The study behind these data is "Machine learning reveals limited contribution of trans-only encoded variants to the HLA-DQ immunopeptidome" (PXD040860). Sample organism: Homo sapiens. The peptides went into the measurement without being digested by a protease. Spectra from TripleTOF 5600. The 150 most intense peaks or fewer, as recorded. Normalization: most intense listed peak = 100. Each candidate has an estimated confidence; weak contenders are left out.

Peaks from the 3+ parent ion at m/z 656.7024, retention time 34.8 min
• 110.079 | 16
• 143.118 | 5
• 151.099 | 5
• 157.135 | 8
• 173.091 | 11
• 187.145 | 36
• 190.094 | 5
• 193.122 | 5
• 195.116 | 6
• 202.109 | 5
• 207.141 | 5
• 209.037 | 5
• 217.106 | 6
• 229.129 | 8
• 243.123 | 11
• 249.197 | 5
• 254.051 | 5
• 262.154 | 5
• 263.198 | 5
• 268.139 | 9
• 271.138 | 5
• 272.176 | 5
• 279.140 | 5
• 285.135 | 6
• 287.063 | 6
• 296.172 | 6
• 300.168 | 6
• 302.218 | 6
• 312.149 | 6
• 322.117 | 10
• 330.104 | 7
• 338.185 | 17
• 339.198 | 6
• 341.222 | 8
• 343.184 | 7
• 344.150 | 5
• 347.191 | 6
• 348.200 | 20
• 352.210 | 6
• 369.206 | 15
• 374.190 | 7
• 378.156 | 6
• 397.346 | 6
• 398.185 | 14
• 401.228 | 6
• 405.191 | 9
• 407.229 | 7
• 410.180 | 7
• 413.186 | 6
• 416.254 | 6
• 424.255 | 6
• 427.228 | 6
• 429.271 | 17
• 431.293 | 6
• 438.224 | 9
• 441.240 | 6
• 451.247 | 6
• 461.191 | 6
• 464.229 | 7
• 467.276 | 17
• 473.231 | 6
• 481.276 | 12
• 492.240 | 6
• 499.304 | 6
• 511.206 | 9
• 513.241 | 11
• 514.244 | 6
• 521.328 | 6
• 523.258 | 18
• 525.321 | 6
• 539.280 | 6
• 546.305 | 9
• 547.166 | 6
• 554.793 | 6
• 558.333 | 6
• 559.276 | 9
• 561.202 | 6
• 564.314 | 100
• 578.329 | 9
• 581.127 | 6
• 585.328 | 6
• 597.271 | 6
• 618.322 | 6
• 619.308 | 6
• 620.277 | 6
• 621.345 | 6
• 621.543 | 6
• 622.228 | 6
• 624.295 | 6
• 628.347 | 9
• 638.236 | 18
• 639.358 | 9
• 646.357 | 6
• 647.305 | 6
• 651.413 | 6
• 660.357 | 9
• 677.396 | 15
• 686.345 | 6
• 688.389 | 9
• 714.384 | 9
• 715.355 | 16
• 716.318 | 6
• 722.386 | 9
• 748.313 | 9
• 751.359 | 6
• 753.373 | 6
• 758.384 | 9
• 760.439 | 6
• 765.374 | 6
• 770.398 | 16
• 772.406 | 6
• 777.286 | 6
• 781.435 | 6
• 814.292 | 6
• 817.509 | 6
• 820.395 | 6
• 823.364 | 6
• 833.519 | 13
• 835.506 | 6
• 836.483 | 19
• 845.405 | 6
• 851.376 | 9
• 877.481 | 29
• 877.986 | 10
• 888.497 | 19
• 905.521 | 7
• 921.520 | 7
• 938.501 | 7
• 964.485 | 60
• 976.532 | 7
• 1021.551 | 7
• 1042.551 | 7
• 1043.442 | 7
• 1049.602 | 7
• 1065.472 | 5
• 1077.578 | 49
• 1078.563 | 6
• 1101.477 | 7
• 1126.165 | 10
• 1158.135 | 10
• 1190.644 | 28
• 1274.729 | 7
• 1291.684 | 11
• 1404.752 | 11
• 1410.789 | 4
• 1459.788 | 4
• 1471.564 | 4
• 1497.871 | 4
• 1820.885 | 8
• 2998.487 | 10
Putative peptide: TLPVFHPVTGEIIPPLHT
Confidence in the match: high
Runners-up: none
Molecular formula: C94H146N22O24
Theoretical neutral mass: 1967.0880 Da
Mass error: -1.4 ppm
Share of listed intensity explained: 23%
Cleavages seen: 7 of 17
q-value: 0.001
Protein match: Epsilon-sarcoglycan (SGCE, O43556)
Precursor neutral mass: 1967.085 Da
Fragment matches: 187.145 [a2]; 339.198 [y6++]; 348.200 [b6++]; 546.305 [y5-H2O]; 558.333 [b5]; 564.314 [y5]; 585.328 [y16+++]; 628.347 [y12-H2O++]; 646.357 [b12++]; 677.396 [y6]; 877.481 [y16++]; 877.986 [y16++ 13C]; 976.532 [y9]; 1077.578 [y10]; 1291.684 [b12]; 1410.789 [y13]